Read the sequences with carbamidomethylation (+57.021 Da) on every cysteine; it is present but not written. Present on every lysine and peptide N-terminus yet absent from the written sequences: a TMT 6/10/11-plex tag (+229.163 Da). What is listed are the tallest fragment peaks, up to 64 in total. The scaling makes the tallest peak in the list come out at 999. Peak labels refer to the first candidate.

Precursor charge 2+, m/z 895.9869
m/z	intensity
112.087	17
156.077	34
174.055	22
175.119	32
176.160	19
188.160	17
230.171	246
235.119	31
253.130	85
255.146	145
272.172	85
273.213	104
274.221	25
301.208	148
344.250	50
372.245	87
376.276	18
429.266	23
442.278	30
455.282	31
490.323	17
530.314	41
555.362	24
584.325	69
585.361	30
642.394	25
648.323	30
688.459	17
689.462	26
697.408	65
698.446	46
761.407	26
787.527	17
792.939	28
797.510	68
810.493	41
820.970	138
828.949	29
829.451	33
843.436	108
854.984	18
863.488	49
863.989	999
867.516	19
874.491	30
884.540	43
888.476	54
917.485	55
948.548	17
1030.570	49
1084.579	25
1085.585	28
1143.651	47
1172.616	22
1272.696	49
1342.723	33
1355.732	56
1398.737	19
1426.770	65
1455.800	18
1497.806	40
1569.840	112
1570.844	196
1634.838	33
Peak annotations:
y1 +R: 175.119
y2 +P: 272.172
y4 +GL: 442.278
y5 +I: 555.362
y6 +S: 642.394
y8 +GW(diox): 917.485
y9 +L: 1030.570
y10 +L: 1143.651
y11 +E: 1272.696
b1 +A: 301.208
b2 +A: 372.245
b4 +M(ox)E: 648.323
b5 +L: 761.407
b6 +L: 874.491
y2-NH3: 255.146
y7-NH3: 843.436
y12-CH4SO: 1355.732
y13-CH4SO: 1426.770
b3-CH4SO: 455.282
b4-CH4SO: 584.325
b5-CH4SO: 697.408
b6-CH4SO: 810.493
b7-CH4SO: 867.516
b8-CH4SO: 1085.585
b9-CH4SO: 1172.616
b11-CH4SO: 1342.723
b12-CH4SO: 1455.800
a1: 273.213
a2: 344.250
p-CH4SO^2+: 863.989
imm. R-NH3: 112.087
whole tag: 230.171
a1 iso1: 274.221
Plausible peptides:
- AAM(ox)ELLGW(diox)SIGLPR (90%)
Chemical formula: C77[13C]4H132N19[15N]O23S; Mass error: -0.4 ppm; Matched intensity: 68%; Backbone bonds with an ion: 11 of 13; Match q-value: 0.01; Protein's organism: Synechococcus elongatus

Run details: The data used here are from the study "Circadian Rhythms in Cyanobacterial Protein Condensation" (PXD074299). Species: Synechococcus elongatus PCC 7942 = FACHB-805. The sample: strain: PCC 7942; time: dusk; extract: insoluble pellet fraction. Protein digestion was performed with trypsin. How were the spectra acquired? On Orbitrap Fusion Lumos, using HCD.